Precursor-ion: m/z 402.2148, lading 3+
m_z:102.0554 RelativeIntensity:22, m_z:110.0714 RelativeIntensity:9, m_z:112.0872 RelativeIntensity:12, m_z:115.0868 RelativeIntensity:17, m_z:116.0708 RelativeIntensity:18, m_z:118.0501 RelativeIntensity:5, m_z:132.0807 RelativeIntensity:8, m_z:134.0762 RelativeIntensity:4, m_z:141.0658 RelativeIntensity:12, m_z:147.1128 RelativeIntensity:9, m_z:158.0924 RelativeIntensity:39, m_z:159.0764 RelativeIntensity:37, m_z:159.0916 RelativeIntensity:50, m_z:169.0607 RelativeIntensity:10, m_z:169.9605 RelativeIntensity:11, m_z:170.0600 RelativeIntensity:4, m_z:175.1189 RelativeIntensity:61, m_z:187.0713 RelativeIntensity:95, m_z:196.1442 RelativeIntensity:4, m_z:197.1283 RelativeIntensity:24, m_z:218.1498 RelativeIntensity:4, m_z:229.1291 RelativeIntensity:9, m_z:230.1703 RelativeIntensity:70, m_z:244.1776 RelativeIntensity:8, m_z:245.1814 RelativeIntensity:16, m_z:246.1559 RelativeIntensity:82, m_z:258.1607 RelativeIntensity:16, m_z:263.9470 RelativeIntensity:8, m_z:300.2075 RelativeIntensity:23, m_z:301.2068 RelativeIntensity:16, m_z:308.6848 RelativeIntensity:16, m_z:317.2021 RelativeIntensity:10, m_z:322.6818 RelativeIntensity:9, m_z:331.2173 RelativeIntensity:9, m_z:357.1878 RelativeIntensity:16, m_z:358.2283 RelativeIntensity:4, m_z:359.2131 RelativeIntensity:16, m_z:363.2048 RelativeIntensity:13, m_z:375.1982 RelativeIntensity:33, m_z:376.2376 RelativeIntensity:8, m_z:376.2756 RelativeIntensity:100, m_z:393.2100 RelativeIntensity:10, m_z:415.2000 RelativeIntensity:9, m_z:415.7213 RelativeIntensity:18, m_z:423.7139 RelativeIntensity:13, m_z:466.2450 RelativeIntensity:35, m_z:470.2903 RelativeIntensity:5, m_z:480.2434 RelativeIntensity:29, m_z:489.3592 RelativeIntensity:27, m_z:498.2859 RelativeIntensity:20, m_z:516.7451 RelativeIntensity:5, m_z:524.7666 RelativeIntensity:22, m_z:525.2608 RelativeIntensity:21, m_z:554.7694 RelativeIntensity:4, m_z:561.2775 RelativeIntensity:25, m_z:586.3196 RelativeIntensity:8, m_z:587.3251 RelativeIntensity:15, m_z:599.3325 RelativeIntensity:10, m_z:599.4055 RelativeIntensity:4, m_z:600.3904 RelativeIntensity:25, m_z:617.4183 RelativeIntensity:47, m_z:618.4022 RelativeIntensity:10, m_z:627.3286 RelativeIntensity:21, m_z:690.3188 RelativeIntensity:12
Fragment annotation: imm E = 102.0554, imm R-NH3 = 112.0872, y1-NH3 = 158.0924, imm W = 159.0916, y1 = 175.1189, y2-NH3 = 229.1291, intact tag = 230.1703, y2 = 246.1559, b2++ = 258.1607, b3++ = 322.6818, a1 = 331.2173, y3-H2O = 357.1878, b1 = 359.2131, y3 = 375.1982, y6-NH3++ = 415.2000, b4++ = 415.7213, y6++ = 423.7139, b5++ = 480.2434, b2-NH3 = 498.2859, y4 = 561.2775, b3-NH3 = 627.3286, y5 = 690.3188
Plausible peptides: {"[+229.1629]-EREWEAR": 0.99}
PTMs: a TMT 6/10/11-plex tag on the N-terminus; Elemental formula: C49[13C]4H82N15[15N]O16; Monoisotopic mass: 1203.6199 Da; Matched intensity: 44%; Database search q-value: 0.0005; Neutral mass: 1203.623 Da; Residues whose order the peaks leave open: none

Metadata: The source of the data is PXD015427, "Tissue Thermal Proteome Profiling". Material from Rattus norvegicus was analysed. Heated tissue or blood lysates processed with modified SP3, trypsin digestion, TMT10 labelling; shotgun LC-MS/MS on Q Exactive and Orbitrap Fusion Lumos. Proteins were cut into peptides with trypsin. Peptides were fragmented with HCD.